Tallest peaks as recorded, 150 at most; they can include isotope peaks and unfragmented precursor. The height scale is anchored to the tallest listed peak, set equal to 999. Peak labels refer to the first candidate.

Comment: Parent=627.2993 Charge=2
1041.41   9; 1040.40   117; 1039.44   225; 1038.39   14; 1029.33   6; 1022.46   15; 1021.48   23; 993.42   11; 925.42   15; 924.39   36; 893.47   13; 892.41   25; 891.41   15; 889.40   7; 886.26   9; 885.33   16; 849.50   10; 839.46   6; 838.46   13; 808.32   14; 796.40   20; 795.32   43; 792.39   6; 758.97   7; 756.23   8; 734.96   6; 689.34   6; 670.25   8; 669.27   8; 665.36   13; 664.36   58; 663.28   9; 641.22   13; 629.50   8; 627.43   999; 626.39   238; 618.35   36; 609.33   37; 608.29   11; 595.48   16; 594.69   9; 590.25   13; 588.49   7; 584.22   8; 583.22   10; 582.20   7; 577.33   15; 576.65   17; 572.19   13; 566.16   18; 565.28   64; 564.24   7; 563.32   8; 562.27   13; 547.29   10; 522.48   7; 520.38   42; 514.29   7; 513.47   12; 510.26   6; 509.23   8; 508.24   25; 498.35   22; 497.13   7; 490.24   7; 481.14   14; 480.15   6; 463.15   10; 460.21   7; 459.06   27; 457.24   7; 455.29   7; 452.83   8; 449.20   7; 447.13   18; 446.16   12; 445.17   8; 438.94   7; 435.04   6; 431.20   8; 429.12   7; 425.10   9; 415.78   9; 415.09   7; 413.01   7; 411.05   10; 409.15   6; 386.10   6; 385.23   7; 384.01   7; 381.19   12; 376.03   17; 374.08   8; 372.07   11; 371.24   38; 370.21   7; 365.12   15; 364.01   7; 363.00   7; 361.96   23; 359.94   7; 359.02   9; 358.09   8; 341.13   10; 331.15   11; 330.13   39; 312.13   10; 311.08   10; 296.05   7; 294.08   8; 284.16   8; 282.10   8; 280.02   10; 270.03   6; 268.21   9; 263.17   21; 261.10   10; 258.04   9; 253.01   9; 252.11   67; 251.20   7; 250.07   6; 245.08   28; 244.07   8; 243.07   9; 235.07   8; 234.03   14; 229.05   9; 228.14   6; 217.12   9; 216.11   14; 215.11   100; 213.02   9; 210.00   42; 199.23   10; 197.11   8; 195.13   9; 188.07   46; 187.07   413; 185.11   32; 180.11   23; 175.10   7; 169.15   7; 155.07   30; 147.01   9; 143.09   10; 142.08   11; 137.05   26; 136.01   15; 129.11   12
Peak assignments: 155.07 y1 +K[+8.0142]; 284.16 y2 +E; 371.24 y3 +S; 508.24 y4 +H; 565.28 y5 +G; 664.36 y6 +V; 795.32 y7 +M; 924.39 y8 +E; 1039.44 y9 +D; 520.38 y9 2+; 215.11 b2 +TI; 330.13 b3 +D; 590.25 b5 +EM; 137.05 y1-H2O; 547.29 y5-H2O; 1021.48 y9-H2O; 572.19 b5-H2O; 187.07 a2; 618.35 precursor-H2O 2+; 372.07 y3 iso1; 509.23 y4 iso1; 566.16 y5 iso1; 665.36 y6 iso1; 796.40 y7 iso1; 925.42 y8 iso1; 1022.46 y9-H2O iso1; 1040.40 y9 iso1
Proposed peptide: TIDEMVGHSEK[+8.0142]
Probability: 0.99
Chemical formula: C45[13C]6H84N12[15N]2O20S
Cleavages seen: 9 of 10
Taxon: Saccharomyces cerevisiae
Neutral mass: 1252.584 Da

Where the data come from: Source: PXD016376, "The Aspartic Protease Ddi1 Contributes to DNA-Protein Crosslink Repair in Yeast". The sample was prepared from Saccharomyces cerevisiae. Sample details: material: chromatin fraction. The digest was prepared with trypsin. Precursors were fragmented using HCD; instrument: Orbitrap Fusion. MS2 resolution: low (0.5 m/z tolerance).